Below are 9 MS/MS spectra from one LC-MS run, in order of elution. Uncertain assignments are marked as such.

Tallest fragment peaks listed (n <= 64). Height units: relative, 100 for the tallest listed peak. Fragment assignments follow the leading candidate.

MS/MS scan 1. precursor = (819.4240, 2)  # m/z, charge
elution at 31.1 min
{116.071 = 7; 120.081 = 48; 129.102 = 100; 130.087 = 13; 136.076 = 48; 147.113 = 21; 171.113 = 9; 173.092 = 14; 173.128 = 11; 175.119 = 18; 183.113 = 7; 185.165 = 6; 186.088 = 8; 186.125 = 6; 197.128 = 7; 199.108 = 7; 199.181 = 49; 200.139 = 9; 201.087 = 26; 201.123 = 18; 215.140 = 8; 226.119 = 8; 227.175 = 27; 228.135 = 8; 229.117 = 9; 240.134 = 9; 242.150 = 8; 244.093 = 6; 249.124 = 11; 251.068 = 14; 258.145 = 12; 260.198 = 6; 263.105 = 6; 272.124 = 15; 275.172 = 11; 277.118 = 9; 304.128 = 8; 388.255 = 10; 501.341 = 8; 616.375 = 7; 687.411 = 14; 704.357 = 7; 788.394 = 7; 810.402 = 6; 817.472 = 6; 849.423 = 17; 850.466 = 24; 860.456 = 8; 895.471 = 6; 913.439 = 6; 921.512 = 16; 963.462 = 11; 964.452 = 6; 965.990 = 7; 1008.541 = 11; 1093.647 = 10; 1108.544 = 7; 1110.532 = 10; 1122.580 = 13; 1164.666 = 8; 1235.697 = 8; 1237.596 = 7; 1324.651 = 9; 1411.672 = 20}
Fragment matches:
147.113: y(1)+
275.172: y(2)+
388.255: y(3)+
501.341: y(4)+
616.375: y(5)+
687.411: y(6)+
850.466: y(7)+
921.512: y(8)+
1008.541: y(9)+
1122.580: y(10)+
1237.596: y(11)+
1324.651: y(12)+
1411.672: y(13)+
227.175: b(2)+
129.102: y(1)-H2O+
130.087: y(1)-NH3+
258.145: y(2)-NH3+
199.181: a(2)+
136.076: immonium Y
Hits: {"LLSSDNSAYADIIQK": "high"}
Molecular formula: C71H116N18O26; Intensity explained: 48%; Protein: Endoplasmic reticulum resident protein 29 (PMEA_00002705, A0AAU9WEA6)

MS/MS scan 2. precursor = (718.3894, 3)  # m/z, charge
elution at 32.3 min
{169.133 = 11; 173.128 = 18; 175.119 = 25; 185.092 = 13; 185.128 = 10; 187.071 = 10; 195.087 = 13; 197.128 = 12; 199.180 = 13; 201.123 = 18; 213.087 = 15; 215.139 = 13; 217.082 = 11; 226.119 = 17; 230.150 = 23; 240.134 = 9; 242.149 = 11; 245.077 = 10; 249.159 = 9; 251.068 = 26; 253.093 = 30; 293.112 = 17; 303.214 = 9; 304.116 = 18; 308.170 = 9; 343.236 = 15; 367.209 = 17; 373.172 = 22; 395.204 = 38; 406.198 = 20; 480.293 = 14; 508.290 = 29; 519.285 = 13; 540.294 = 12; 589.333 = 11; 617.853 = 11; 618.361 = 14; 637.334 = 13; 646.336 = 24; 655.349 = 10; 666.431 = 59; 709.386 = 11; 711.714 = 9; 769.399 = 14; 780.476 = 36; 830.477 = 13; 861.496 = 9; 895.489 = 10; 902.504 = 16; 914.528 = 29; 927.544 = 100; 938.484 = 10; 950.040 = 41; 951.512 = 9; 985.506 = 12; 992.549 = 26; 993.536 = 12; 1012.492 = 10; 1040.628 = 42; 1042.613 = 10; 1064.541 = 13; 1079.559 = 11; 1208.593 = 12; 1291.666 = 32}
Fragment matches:
780.476: y(7)+
895.489: y(8)+
992.549: y(9)+
540.294: y(10)++
1291.666: y(12)+
646.336: y(12)++
230.150: b(2)+
343.236: b(3)+
861.496: b(7)+
637.334: y(12)-H2O++
938.484: b(17)-NH3++
Hits: {"TKIIYELPDSPDGNHVLLK with an M+1 precursor": "medium"}

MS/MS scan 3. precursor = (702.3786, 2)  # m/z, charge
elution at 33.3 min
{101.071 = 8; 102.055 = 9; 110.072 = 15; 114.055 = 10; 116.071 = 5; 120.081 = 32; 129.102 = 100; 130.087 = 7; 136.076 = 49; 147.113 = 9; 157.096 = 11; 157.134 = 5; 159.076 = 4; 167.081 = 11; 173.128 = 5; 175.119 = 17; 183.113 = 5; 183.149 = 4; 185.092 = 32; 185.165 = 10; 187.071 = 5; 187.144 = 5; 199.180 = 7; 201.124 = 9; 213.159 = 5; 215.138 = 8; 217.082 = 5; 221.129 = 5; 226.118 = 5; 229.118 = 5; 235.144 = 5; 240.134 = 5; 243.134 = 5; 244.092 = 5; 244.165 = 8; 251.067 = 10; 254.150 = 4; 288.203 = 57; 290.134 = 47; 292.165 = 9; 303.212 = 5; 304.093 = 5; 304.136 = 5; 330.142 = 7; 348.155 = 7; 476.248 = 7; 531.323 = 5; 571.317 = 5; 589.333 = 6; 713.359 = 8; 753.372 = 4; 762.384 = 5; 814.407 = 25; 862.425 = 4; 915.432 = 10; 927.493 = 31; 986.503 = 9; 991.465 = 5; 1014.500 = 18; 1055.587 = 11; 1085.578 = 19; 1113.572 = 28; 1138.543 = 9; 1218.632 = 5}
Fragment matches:
175.119: y(1)+
288.203: y(2)+
713.359: y(5)+
814.407: y(6)+
927.493: y(7)+
1055.587: y(8)+
185.092: b(2)+
348.155: b(3)+
476.248: b(4)+
589.333: b(5)+
167.081: b(2)-H2O+
330.142: b(3)-H2O+
571.317: b(5)-H2O+
157.096: a(2)+
120.081: immonium F
136.076: immonium Y
Hits: {"PSYKLTYFDIR with an M+1 precursor": "high"}
Molecular formula: C67H99N15O18; Intensity explained: 39%

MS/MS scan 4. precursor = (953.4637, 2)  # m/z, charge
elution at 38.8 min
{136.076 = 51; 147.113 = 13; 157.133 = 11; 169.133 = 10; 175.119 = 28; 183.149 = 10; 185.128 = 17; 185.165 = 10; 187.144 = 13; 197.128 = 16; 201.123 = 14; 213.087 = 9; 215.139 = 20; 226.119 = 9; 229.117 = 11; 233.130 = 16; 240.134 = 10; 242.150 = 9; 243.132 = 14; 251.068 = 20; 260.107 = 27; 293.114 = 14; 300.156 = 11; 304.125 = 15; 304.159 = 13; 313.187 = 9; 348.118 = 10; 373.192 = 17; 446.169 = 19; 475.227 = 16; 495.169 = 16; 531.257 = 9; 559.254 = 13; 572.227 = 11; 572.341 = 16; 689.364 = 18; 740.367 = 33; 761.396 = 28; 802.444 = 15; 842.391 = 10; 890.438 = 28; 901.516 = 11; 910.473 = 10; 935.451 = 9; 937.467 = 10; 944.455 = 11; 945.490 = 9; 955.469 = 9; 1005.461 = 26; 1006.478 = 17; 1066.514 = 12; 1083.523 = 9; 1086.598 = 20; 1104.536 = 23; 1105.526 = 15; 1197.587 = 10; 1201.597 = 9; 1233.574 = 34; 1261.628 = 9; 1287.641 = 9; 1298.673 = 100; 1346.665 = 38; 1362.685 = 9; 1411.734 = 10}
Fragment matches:
175.119: y(1)+
304.159: y(2)+
761.396: y(6)+
890.438: y(7)+
1005.461: y(8)+
1104.536: y(9)+
1233.574: y(10)+
1346.665: y(11)+
185.128: b(2)+
300.156: b(3)+
559.254: b(6)+
157.133: a(2)+
531.257: a(6)+
260.107: int. CGV
373.192: int. CGVI
Hits: {"IADCGVIEVDEPFNVER with an M+1 precursor": "fairly high"}
Protein: Peptidyl-prolyl cis-trans isomerase (PMEA_00011024, A0AAU9VSF6)

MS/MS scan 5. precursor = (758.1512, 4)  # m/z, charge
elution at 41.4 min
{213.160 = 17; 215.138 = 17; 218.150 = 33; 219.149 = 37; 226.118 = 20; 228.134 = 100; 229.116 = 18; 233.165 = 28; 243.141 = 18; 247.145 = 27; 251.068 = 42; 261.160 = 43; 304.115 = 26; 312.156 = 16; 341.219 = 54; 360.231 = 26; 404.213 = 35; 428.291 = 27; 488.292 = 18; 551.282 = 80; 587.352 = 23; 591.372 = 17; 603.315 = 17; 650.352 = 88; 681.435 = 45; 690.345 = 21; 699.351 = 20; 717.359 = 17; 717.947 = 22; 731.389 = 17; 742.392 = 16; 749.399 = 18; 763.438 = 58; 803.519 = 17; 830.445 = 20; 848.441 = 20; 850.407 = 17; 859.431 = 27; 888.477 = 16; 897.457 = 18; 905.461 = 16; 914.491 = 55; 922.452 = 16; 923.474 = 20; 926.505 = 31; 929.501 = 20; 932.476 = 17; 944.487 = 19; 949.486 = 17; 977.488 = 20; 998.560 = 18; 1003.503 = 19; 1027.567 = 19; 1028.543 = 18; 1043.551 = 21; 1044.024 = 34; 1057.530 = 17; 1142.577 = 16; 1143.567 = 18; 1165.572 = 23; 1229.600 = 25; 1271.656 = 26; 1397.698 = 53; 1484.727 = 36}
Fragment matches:
218.150: y(2)+
404.213: y(4)+
551.282: y(5)+
650.352: y(6)+
763.438: y(7)+
926.505: y(8)+
1142.577: y(10)+
1229.600: y(11)+
1397.698: y(13)+
699.351: y(13)++
1484.727: y(14)+
1044.024: y(19)++
1165.572: y(21)++
1271.656: y(23)++
228.134: b(2)+
341.219: b(3)+
488.292: b(4)+
587.352: b(5)+
690.345: y(13)-H2O++
1043.551: b(19)-H2O++
213.160: int. VI
219.149: int. FV-CO
233.165: int. LF-CO
247.145: int. FV
261.160: int. LF
304.115: int. SDT
312.156: int. PDV
360.231: int. LFV
603.315: int. PDVYK
Hits: {"NILFVIN[+0.9840]KPDVYKSPASDTYIVFGEAK": "fairly high", "NILFVINKPDVYKSPASDTYIVFGEAK with an M+1 precursor": "very low"}
Molecular formula: C142H217N31O42; Intensity explained: 58%

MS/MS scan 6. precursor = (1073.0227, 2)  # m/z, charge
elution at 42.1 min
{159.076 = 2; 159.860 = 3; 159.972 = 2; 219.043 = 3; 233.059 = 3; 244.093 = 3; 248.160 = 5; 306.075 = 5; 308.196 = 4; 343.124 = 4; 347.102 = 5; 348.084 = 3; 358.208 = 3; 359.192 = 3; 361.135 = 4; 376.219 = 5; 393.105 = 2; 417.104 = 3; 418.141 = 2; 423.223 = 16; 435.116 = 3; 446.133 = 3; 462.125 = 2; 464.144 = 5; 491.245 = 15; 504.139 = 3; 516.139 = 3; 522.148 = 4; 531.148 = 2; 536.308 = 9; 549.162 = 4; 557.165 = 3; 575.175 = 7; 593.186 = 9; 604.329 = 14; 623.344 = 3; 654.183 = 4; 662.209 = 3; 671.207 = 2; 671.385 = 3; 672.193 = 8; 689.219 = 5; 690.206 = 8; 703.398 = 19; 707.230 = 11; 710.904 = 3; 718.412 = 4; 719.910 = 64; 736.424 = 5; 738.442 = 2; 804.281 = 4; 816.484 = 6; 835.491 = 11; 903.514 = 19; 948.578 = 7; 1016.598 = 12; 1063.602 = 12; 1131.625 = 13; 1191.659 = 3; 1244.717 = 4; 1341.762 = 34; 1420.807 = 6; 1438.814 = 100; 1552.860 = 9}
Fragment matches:
248.160: y(2)+
376.219: y(3)+
491.245: y(4)+
604.329: y(5)+
703.398: y(6)+
816.484: y(7)+
903.514: y(8)+
1016.598: y(9)+
1131.625: y(10)+
1244.717: y(11)+
1341.762: y(12)+
671.385: y(12)++
1438.814: y(13)+
719.910: y(13)++
1552.860: y(14)+
159.076: b(2)+
361.135: b(4)+
464.144: b(5)+
593.186: b(6)+
707.230: b(7)+
804.281: b(8)+
358.208: y(3)-H2O+
359.192: y(3)-NH3+
1420.807: y(13)-H2O+
710.904: y(13)-H2O++
343.124: b(4)-H2O+
446.133: b(5)-H2O+
575.175: b(6)-H2O+
689.219: b(7)-H2O+
690.206: b(7)-NH3+
219.043: int. DC
233.059: int. CE
244.093: int. EN
306.075: int. SDC
308.196: int. PPL
347.102: int. CEN
348.084: int. DCE
393.105: int. SSDC
423.223: int. PPLD
435.116: int. SDCE
462.125: int. DCEN
536.308: int. PPLDI
Hits: {"ASSDCENPPLDISIVIDQTK": "fairly high"}

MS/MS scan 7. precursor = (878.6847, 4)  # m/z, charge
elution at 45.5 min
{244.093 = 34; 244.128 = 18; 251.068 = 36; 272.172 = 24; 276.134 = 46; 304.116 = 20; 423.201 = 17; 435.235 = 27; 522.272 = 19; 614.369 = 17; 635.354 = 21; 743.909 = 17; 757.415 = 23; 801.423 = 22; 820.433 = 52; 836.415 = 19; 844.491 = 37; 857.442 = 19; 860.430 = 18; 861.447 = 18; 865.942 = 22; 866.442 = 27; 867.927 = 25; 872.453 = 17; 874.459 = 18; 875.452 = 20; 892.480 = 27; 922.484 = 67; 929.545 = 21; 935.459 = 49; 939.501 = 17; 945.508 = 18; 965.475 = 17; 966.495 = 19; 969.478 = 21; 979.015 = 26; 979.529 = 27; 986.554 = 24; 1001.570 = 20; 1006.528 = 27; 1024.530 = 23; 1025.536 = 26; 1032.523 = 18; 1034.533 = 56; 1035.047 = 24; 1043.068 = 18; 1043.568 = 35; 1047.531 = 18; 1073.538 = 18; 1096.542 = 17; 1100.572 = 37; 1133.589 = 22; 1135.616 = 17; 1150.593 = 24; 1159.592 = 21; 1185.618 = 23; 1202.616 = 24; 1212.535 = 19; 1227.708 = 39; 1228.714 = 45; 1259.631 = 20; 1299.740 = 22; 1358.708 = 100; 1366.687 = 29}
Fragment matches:
272.172: y(2)+
435.235: y(3)+
635.354: y(5)+
820.433: y(7)+
935.459: y(8)+
1034.533: y(9)+
1133.589: y(10)+
1358.708: y(12)+
743.909: y(13)++
801.423: y(14)++
865.942: y(15)++
922.484: y(16)++
979.015: y(17)++
1043.068: y(18)++
1100.572: y(19)++
1185.618: y(21)++
276.134: b(3)+
423.201: b(4)+
522.272: b(5)+
1212.535: b(12)+
857.442: y(15)-NH3++
244.093: int. DQ
244.128: int. DK
866.442: y(15)++ iso1
1043.568: y(18)++ iso1
Hits: {"GFAFVSMSDQAAVDQILEDKPQVVDGQTVYPR with an M+1 precursor": "high"}
Molecular formula: C155H240N40O51S; Intensity explained: 48%; Protein: RRM domain-containing protein (pdam_00019346, A0A3M6V0W7)

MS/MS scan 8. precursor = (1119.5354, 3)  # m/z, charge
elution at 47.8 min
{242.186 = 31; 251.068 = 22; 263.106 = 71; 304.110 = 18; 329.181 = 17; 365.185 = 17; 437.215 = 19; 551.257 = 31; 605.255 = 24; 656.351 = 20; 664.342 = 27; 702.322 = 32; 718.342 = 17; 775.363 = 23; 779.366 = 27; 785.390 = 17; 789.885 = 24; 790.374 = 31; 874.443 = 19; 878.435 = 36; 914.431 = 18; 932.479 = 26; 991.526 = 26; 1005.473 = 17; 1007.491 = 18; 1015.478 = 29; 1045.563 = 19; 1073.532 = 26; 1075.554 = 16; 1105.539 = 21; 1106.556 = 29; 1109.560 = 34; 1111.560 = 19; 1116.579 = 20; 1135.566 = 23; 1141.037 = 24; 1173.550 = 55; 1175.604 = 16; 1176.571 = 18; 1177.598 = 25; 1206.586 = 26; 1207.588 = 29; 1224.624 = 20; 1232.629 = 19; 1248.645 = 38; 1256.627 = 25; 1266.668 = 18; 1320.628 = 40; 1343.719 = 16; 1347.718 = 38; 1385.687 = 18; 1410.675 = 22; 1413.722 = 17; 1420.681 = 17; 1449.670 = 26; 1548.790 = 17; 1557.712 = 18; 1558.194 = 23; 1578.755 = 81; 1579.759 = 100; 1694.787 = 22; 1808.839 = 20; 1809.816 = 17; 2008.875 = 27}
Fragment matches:
365.185: y(3)+
656.351: y(5)+
785.390: y(6)+
914.431: y(7)+
1015.478: y(8)+
1173.550: y(10)+
1320.628: y(11)+
1449.670: y(12)+
2008.875: y(17)+
1557.712: y(27)++
242.186: b(2)+
1135.566: b(10)+
1248.645: b(11)+
1347.718: b(12)+
1256.627: y(11)-CH4SO+
790.374: b(7)-NH3+
329.181: int. LTN
Hits: {"LKTAYDDLTNLVAETEEEFGTTEEYKM[+15.9949]AK with an M+1 precursor": "fairly high"}
Molecular formula: C146H227N33O55S; Intensity explained: 28%; Protein: Tubulin-specific chaperone A (pdam_00004743, A0A3M6UEM3)

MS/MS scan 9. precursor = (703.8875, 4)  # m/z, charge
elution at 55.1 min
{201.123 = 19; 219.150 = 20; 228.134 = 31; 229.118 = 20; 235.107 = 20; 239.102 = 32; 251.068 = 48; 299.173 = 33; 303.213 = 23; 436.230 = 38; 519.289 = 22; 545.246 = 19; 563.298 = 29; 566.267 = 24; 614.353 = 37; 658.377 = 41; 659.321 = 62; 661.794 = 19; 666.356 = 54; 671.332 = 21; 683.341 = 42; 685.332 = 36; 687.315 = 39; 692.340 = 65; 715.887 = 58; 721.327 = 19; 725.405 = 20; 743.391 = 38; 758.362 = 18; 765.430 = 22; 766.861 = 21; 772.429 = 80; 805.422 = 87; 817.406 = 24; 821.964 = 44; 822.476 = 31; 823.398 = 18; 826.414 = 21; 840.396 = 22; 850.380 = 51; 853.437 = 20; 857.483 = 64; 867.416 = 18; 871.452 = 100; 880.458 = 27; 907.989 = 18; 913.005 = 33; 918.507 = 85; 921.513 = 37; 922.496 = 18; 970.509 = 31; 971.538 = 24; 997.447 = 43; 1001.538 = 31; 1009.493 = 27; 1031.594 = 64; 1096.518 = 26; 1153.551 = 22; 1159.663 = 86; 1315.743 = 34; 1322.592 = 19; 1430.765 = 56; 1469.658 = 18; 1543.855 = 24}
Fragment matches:
303.213: y(2)+
563.298: y(4)+
692.340: y(5)+
805.422: y(6)+
918.507: y(7)+
1031.594: y(8)+
1159.663: y(9)+
1315.743: y(11)+
658.377: y(11)++
1430.765: y(12)+
715.887: y(12)++
1543.855: y(13)+
772.429: y(13)++
821.964: y(14)++
857.483: y(15)++
921.513: y(16)++
614.353: b(6)+
743.391: b(7)+
871.452: b(8)+
436.230: b(8)++
913.005: y(16)-NH3++
853.437: b(8)-H2O+
201.123: int. EV-CO
228.134: int. QV
229.118: int. EV
299.173: int. VQA
Hits: {"LGKSEVEQVQAVIDGVQLLIEMEKR with an M+1 precursor": "high"}
Molecular formula: C122H211N33O40S; Intensity explained: 54%

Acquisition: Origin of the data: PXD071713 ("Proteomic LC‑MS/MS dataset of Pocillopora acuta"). This sample is of Pocillopora acuta origin. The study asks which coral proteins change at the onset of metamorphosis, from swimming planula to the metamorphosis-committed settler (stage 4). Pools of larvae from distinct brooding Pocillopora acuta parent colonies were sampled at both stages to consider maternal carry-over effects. Sample conditions: material: whole larvae (pool of 10); time: planula larva. Proteolysis was carried out with trypsin. MS2 spectra: HCD, acquired on Q Exactive HF.